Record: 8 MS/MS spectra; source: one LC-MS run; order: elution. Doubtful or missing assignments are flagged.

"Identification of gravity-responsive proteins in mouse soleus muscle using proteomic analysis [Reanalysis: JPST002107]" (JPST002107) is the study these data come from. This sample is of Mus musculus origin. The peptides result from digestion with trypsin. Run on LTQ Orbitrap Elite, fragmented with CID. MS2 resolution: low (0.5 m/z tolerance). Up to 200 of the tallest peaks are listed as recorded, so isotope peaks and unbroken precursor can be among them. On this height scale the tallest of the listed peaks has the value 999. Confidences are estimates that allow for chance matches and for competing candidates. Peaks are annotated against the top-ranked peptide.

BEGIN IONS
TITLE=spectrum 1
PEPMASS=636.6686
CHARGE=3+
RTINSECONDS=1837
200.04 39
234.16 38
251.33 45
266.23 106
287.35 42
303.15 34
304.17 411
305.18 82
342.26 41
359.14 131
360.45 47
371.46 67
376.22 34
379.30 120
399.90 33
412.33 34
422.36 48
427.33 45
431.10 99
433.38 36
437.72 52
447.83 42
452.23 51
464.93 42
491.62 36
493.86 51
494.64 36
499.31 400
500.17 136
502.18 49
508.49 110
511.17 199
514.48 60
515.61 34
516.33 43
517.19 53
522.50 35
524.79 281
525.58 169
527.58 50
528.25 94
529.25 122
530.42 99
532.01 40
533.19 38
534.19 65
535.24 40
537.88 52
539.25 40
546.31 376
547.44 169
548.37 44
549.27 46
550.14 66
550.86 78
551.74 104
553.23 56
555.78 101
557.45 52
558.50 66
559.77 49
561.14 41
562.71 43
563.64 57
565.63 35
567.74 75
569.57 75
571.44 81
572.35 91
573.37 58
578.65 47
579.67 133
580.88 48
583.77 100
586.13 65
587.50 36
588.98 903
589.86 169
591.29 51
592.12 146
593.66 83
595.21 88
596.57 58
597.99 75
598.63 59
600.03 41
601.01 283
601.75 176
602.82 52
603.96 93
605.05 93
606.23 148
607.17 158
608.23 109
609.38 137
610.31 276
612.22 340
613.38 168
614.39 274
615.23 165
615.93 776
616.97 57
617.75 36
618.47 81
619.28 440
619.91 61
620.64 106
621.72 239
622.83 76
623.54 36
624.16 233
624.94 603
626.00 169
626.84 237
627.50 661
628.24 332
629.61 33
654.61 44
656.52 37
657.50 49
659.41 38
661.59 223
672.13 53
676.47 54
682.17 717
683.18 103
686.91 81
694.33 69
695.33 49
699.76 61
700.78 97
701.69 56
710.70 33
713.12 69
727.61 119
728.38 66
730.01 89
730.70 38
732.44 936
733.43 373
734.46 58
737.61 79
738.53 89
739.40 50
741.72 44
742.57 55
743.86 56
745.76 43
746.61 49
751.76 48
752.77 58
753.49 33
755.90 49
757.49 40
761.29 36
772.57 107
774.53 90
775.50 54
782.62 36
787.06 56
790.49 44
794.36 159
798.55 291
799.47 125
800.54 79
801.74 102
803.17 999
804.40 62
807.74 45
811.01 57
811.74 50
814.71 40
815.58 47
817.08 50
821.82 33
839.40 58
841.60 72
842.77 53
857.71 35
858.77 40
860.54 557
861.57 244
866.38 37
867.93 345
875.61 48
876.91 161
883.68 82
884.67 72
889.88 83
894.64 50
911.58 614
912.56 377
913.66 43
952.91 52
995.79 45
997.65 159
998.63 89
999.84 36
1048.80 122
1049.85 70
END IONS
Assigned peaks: [(803.17, "b(14)++"), (732.44, "y(6)"), (588.98, "b(10)++"), (682.17, "b(12)++"), (911.58, "b(8)"), (860.54, "y(7)"), (304.17, "y(2)"), (499.31, "y(8)++"), (912.56, "b(8) 13C"), (546.31, "y(4)"), (733.43, "y(6) 13C"), (867.93, "b(15)++"), (798.55, "b(7)"), (524.79, "b(9)++"), (861.57, "y(7) 13C"), (626.84, "y(11)++"), (547.44, "y(4) 13C"), (997.65, "y(8)"), (799.47, "b(7) 13C"), (555.78, "y(9)++"), (528.25, "b(4) or y(4)-H2O"), (738.53, "b(13)++"), (998.63, "y(8) 13C"), (433.38, "y(3)")]
Best candidate: RLEEQAALHKADIEER
Confidence: 0.99
Mods: none; Molecular formula: C80H134N26O28; Calculated mass: 1906.9861 Da; Error: -1.1 ppm; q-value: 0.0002; Measured neutral mass: 1906.984 Da

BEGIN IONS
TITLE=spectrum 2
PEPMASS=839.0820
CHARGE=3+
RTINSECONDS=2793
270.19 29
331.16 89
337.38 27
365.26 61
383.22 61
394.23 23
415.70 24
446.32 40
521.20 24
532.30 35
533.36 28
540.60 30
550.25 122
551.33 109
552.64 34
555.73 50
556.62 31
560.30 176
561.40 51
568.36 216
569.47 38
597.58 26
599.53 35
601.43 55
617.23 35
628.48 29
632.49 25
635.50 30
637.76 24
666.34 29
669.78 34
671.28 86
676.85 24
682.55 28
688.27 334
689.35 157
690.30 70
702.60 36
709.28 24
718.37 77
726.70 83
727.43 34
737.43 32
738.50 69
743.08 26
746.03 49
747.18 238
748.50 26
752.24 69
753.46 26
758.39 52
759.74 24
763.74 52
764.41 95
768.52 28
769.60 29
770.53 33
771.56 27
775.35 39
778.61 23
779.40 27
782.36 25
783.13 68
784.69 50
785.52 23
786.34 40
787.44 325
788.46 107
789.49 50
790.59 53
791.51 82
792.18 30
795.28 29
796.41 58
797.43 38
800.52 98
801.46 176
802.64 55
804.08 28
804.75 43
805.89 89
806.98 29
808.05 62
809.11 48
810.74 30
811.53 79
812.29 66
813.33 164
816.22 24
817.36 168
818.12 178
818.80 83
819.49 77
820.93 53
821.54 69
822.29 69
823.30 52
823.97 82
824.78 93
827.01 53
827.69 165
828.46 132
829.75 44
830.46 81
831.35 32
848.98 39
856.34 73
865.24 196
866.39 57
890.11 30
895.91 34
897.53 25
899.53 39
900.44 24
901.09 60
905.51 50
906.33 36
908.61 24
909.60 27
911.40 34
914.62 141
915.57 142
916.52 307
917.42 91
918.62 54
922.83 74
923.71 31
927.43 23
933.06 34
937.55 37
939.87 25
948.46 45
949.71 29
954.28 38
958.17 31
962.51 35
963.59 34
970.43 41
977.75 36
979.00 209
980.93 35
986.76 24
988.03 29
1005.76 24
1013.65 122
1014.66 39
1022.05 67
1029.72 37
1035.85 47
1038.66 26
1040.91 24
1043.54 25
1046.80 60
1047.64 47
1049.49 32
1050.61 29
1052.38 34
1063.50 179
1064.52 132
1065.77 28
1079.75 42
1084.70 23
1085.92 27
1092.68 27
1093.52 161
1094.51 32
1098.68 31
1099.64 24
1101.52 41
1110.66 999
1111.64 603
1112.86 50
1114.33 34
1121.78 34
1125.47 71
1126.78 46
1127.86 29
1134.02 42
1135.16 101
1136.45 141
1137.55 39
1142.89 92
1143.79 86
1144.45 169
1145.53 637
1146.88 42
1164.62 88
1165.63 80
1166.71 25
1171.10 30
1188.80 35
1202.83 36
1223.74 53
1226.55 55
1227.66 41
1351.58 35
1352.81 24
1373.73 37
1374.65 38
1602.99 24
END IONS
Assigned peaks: [(1145.53, "y(20)++"), (688.27, "y(6)"), (787.44, "y(7)"), (916.52, "y(8)"), (865.24, "b(15)++"), (1063.50, "y(9)"), (560.30, "y(5)"), (689.35, "y(6) 13C"), (915.57, "b(8)"), (914.62, "b(16)++"), (1064.52, "y(9) 13C"), (788.46, "y(7) 13C"), (800.52, "b(7)"), (1142.89, "b(20)++"), (917.42, "y(8) 13C"), (331.16, "y(3)"), (1164.62, "y(10)"), (671.28, "y(6)-NH3"), (726.70, "b(13)++"), (791.51, "b(14)-H2O++"), (1165.63, "y(10) 13C"), (561.40, "y(5) 13C"), (446.32, "y(4)")]
Best candidate: IISTEKKDSGEYTFEVQNDVGR
Confidence: 0.99
Mods: none; Molecular formula: C108H171N29O40; Calculated mass: 2514.2238 Da; Error: +0.1 ppm; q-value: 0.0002; Measured neutral mass: 2514.224 Da

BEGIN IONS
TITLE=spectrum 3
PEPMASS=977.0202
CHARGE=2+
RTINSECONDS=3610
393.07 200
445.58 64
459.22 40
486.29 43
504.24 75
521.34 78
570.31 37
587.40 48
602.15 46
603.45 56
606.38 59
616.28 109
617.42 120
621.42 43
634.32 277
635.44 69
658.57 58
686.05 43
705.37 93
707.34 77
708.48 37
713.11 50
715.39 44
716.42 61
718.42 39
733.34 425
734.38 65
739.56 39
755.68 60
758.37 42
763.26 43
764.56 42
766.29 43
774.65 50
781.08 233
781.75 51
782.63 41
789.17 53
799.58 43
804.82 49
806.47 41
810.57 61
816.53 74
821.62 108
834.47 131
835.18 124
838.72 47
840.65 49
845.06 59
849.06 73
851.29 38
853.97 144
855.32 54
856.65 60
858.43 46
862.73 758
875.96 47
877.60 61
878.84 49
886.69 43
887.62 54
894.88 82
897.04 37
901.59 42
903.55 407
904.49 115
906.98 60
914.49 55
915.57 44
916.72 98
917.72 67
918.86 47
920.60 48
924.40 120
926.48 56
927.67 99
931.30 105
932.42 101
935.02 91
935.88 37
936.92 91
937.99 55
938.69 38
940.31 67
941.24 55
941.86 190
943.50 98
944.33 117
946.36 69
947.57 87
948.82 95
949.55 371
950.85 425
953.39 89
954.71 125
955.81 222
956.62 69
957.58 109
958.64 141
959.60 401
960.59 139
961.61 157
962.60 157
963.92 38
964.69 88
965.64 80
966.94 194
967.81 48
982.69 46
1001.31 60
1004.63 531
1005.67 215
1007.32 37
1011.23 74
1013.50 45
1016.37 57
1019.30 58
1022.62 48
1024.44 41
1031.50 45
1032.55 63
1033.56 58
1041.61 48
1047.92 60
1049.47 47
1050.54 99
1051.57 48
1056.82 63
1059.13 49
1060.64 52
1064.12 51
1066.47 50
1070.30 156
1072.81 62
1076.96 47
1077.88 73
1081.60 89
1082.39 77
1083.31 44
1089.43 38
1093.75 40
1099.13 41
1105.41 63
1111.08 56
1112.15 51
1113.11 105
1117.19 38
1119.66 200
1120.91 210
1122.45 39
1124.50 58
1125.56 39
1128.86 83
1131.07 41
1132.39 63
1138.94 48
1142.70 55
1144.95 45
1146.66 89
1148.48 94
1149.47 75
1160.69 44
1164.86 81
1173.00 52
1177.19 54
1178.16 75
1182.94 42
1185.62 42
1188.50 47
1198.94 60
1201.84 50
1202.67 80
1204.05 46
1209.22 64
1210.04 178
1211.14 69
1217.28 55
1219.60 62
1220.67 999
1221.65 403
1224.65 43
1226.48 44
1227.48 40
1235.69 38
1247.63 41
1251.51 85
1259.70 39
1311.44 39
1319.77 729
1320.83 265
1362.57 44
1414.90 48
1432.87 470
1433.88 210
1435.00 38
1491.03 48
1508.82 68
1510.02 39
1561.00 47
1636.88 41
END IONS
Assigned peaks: [(1220.67, "y(11)"), (862.73, "y(15)++"), (1319.77, "y(12)"), (1004.63, "y(9)"), (1432.87, "y(13)"), (733.34, "b(6)"), (903.55, "y(8)"), (1221.65, "y(11) 13C"), (949.55, "b(8)"), (634.32, "b(5)"), (1320.83, "y(12) 13C"), (781.08, "y(14)++"), (1005.67, "y(9) 13C"), (1433.88, "y(13) 13C"), (393.07, "b(3)"), (1119.66, "y(10)"), (834.47, "b(7)"), (617.42, "b(5)-NH3"), (904.49, "y(8) 13C"), (616.28, "b(5)-H2O"), (1050.54, "b(9)"), (705.37, "a(6) or b(12)++"), (1202.67, "y(11)-H2O"), (521.34, "b(4)"), (707.34, "y(6)"), (504.24, "b(4)-NH3"), (816.53, "b(7)-H2O"), (635.44, "b(5) 13C"), (1508.82, "b(13)"), (734.38, "b(6) 13C"), (1032.55, "b(9)-H2O"), (716.42, "b(6)-NH3"), (606.38, "a(5)"), (1051.57, "b(9) 13C"), (1561.00, "y(14)"), (715.39, "b(6)-H2O"), (1636.88, "b(14)"), (1510.02, "b(13) 13C"), (708.48, "y(6) 13C")]
Best candidate: NDYKLVTDTPVYVQAVK
Confidence: 0.99
Mods: none; Molecular formula: C89H141N21O28; Calculated mass: 1952.0255 Da; Error: +0.2 ppm; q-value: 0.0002; Measured neutral mass: 1952.026 Da

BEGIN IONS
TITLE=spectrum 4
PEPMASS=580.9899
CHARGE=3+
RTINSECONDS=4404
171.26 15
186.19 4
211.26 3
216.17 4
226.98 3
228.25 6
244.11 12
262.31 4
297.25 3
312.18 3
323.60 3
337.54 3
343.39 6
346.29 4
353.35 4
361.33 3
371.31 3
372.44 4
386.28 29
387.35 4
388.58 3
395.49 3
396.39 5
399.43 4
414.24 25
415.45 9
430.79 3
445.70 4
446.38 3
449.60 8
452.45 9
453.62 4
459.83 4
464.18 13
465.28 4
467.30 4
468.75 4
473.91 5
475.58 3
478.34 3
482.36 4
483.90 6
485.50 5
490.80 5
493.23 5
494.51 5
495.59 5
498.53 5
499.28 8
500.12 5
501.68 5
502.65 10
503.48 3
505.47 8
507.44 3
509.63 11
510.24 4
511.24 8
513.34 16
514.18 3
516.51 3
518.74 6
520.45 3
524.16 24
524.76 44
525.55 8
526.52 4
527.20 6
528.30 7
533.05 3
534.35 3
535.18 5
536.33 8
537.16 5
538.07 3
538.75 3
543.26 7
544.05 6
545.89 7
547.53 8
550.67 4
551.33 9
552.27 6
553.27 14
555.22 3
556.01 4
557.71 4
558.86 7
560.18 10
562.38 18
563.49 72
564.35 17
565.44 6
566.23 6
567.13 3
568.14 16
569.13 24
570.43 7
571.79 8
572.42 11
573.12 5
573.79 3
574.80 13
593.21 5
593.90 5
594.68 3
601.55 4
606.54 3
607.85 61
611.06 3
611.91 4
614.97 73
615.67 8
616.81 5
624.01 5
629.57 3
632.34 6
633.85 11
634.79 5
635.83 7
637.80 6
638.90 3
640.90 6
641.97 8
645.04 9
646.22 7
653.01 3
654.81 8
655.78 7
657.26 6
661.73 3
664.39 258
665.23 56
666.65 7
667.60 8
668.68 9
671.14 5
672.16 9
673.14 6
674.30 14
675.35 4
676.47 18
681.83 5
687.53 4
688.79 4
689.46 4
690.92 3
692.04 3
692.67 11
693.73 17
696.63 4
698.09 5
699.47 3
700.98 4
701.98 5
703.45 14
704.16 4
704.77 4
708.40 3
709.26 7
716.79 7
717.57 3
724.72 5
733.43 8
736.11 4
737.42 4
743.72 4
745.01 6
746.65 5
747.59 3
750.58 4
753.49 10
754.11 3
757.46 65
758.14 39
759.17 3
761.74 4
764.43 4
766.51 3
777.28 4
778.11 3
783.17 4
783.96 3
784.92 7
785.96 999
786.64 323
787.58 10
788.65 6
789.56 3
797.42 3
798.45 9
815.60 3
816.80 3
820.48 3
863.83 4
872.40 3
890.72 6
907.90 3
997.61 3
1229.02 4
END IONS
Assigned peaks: [(785.96, "y(14)++"), (664.39, "y(12)++"), (614.97, "y(11)++"), (757.46, "y(13)++"), (386.28, "a(4)"), (414.24, "b(4)")]
Best candidate: GIGWVPIDSLEVEKAK
Confidence: 0.90
Mods: none; Molecular formula: C80H129N19O24; Calculated mass: 1739.9458 Da; Error: +1.2 ppm; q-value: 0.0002; Measured neutral mass: 1739.948 Da

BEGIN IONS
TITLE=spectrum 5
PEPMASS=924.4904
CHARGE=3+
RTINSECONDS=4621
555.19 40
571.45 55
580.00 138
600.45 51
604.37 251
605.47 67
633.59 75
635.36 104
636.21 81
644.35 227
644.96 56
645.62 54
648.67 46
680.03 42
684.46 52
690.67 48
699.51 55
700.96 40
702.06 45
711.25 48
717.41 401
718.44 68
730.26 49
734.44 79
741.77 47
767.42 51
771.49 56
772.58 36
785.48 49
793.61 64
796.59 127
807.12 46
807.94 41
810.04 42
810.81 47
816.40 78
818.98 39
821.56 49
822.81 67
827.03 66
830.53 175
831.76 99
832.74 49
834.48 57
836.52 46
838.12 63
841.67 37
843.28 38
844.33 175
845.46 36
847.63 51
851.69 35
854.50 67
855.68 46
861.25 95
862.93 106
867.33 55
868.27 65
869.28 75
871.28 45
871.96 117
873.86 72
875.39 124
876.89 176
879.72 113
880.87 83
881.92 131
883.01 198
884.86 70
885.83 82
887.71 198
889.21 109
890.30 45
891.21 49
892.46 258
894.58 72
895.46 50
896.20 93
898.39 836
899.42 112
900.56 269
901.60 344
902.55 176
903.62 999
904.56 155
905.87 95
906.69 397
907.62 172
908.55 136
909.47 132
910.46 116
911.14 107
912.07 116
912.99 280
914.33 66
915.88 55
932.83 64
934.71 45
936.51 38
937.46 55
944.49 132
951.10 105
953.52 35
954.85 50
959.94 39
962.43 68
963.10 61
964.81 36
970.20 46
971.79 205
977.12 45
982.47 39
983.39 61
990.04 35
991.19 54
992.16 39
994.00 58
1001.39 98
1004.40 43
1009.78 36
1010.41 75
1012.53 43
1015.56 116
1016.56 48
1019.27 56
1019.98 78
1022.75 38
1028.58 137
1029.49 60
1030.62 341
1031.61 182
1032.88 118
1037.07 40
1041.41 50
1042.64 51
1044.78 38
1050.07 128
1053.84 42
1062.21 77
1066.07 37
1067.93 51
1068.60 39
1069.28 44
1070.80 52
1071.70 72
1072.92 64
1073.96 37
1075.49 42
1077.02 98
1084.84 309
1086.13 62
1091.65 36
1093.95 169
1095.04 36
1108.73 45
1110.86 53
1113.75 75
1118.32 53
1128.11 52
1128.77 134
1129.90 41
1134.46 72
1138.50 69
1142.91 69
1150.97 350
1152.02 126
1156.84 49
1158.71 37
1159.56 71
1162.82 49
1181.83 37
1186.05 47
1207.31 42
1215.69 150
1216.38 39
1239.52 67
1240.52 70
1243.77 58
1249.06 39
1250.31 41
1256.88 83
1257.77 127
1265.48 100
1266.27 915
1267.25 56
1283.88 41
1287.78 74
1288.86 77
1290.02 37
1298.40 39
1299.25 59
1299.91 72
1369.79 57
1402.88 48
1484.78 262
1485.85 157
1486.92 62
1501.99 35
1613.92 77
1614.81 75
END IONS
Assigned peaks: [(717.41, "y(6)"), (1150.97, "y(20)++"), (901.60, "y(8)"), (1030.62, "y(9)"), (1084.84, "b(19)++"), (900.56, "y(15)++"), (1484.78, "b(13)"), (604.37, "y(5)"), (644.35, "y(11)++"), (971.79, "b(17)++"), (1031.61, "y(9) 13C"), (902.55, "y(8) 13C"), (830.53, "y(7)"), (1093.95, "y(19)++"), (1485.85, "b(13) 13C"), (580.00, "y(10)++"), (944.49, "a(9) or y(16)++"), (1287.78, "y(11)"), (718.44, "y(6) 13C"), (605.47, "y(5) 13C"), (1369.79, "b(12)"), (1402.88, "y(12)"), (1158.71, "y(10)")]
Best candidate: LQTENGELSRQLDEKEALISQLTR
Confidence: 0.99
Mods: none; Molecular formula: C116H199N35O43; Calculated mass: 2770.4461 Da; Error: +1.2 ppm; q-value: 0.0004; Measured neutral mass: 2770.449 Da

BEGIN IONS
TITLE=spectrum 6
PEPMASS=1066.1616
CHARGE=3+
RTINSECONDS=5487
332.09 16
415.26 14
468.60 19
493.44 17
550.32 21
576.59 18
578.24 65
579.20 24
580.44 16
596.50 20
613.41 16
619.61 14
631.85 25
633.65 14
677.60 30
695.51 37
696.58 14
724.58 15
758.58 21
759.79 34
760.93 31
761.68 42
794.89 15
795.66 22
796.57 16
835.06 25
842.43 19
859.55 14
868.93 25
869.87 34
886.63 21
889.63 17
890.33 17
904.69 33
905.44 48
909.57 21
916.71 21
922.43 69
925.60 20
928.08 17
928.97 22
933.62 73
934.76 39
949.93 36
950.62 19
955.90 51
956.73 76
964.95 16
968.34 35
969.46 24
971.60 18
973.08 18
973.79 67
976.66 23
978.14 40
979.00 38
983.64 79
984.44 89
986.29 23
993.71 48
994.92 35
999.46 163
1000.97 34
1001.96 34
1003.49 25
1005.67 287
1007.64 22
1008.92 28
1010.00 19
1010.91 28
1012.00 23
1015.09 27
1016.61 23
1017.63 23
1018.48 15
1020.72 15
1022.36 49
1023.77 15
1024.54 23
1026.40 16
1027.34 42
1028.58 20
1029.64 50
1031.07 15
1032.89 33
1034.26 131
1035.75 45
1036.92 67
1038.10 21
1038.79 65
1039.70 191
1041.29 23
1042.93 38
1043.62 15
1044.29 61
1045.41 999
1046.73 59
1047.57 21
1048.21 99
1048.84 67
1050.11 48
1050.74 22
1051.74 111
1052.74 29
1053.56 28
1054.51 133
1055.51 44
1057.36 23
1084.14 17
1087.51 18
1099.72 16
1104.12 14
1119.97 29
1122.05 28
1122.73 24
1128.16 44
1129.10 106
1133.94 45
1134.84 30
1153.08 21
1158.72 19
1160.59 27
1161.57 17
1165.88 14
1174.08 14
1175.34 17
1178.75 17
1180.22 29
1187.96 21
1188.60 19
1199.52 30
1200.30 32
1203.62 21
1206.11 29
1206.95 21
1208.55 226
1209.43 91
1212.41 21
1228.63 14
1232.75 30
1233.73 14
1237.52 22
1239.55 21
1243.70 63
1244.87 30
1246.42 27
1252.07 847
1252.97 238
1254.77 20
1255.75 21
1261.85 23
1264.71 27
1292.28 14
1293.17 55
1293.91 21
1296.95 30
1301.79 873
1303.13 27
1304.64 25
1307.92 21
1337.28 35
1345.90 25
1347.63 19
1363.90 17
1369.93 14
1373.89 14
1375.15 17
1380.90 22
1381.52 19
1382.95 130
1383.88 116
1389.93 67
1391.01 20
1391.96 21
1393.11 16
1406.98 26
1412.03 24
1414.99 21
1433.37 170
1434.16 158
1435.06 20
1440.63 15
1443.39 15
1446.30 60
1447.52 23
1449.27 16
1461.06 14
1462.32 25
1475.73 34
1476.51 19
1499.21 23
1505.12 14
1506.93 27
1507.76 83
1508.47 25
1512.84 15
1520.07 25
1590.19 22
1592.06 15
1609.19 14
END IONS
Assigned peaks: [(1045.41, "y(19)-H2O++ or y(9)-NH3"), (1208.55, "y(21)++"), (1433.37, "y(25)++"), (1054.51, "y(19)++"), (1382.95, "y(24)++"), (933.62, "y(8)"), (934.76, "y(8) 13C"), (1261.85, "y(11)"), (596.50, "b(5)")]
Best candidate: AIM[+15.9949]TYVSC[+57.0215]FYHAFAGAEQAETAANRIC[+57.0215]K
Confidence: 0.99
Mods: oxidation on M3, carbamidomethylation on C8 and carbamidomethylation on C27; Molecular formula: C139H210N38O43S3; Calculated mass: 3195.4576 Da; Error: +1.7 ppm; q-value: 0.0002; Measured neutral mass: 3195.463 Da

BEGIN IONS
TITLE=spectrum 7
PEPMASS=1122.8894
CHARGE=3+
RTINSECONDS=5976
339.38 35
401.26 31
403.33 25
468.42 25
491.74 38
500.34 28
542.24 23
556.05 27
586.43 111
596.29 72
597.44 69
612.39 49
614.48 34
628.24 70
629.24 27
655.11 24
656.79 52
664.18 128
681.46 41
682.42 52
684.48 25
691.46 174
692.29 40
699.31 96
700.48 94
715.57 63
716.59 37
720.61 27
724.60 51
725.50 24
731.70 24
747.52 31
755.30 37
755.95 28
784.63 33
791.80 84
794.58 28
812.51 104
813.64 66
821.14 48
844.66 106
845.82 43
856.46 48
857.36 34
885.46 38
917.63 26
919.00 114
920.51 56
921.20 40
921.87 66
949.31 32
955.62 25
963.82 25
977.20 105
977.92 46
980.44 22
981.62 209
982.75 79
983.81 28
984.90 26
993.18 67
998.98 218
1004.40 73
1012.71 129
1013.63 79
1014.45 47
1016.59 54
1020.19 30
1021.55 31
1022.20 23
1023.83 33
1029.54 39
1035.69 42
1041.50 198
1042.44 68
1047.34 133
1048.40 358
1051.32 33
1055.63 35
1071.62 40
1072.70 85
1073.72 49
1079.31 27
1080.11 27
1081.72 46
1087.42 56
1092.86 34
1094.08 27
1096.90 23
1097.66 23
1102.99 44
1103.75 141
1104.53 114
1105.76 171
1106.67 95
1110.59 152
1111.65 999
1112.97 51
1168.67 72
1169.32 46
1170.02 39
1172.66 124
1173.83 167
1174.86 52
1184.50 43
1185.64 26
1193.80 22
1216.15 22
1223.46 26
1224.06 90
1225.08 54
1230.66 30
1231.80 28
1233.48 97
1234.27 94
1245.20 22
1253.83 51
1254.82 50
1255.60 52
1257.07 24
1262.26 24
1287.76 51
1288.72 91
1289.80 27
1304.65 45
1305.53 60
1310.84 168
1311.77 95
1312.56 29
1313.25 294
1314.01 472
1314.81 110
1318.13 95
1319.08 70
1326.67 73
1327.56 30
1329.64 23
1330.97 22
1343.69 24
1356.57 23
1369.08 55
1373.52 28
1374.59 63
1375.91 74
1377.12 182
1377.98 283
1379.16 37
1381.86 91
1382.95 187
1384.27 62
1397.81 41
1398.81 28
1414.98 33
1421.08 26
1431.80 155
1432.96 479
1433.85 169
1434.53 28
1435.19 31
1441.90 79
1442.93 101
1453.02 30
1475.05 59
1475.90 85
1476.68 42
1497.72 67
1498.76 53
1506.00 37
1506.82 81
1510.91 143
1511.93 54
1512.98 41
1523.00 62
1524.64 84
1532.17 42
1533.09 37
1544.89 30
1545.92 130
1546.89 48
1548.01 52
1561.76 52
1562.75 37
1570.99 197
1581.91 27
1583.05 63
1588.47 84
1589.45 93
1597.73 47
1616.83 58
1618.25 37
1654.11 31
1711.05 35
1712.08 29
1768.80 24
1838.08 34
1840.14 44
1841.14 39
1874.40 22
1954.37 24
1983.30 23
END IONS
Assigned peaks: [(1111.65, "y(20)++"), (1432.96, "y(25)-H2O++"), (1048.40, "y(19)++"), (1313.25, "y(23)++"), (981.62, "y(8)"), (1377.12, "y(24)++"), (691.46, "y(12)++"), (1310.84, "y(11)"), (1110.59, "y(9)"), (1510.91, "y(13)"), (1012.71, "y(18)++"), (586.43, "y(5)"), (844.66, "y(7)"), (977.20, "y(17)++"), (1233.48, "y(22)++"), (699.31, "y(19)+++"), (1311.77, "y(11) 13C"), (1381.86, "y(12)"), (1072.70, "b(19)++"), (791.80, "y(14)++"), (982.75, "y(8) 13C"), (715.57, "y(6)"), (1511.93, "y(13) 13C"), (845.82, "y(7) 13C"), (716.59, "y(6) 13C"), (1711.05, "y(15)"), (1712.08, "y(15) 13C"), (1581.91, "y(14)"), (1343.69, "b(11)")]
Best candidate: QVEQEKC[+57.0215]ELQAALEEAEASLEHEEGKILR
Confidence: 0.50
Alternatives: QVEQEKC[+57.0215]EIQAALEEAEASLEHEEGKILR, probability 0.50
The I/L forms fit the peaks equally well.
Measured neutral mass: 3365.646 Da

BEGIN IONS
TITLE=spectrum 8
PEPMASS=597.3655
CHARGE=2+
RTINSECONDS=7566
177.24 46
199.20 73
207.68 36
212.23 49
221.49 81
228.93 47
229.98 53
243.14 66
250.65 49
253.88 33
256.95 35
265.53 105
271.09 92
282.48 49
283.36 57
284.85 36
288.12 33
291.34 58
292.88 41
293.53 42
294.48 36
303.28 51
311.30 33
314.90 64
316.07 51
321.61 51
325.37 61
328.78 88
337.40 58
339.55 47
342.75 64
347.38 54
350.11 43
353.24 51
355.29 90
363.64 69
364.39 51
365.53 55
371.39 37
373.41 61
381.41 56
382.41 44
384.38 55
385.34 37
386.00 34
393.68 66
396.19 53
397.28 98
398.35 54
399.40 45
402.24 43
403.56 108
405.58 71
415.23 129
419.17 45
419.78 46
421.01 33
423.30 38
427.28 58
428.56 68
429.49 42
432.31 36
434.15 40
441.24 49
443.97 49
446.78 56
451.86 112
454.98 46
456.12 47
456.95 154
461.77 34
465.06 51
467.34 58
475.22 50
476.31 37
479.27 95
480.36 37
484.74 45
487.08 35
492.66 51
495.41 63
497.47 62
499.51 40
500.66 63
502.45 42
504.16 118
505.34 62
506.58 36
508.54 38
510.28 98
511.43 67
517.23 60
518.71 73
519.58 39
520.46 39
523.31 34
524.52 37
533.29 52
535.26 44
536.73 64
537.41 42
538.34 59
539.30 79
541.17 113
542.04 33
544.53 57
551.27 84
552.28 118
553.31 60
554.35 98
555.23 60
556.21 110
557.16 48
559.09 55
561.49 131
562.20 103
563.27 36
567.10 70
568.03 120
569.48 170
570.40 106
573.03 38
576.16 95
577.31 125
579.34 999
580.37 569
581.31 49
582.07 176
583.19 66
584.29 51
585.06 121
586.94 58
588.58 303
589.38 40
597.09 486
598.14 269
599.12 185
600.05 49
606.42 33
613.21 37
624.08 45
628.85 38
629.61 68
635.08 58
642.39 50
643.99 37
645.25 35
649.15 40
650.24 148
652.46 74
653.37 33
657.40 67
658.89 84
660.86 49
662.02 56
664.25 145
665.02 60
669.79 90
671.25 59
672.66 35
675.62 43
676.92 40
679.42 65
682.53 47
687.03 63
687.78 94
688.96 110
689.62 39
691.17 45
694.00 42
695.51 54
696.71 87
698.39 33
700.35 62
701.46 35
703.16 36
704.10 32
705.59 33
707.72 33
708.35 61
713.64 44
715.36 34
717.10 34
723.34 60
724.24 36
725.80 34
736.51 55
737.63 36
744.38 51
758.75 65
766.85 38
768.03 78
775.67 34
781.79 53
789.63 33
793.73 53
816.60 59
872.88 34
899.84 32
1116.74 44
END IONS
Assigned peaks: no assignments
Best candidate: no peptide assigned
Measured neutral mass: 1192.716 Da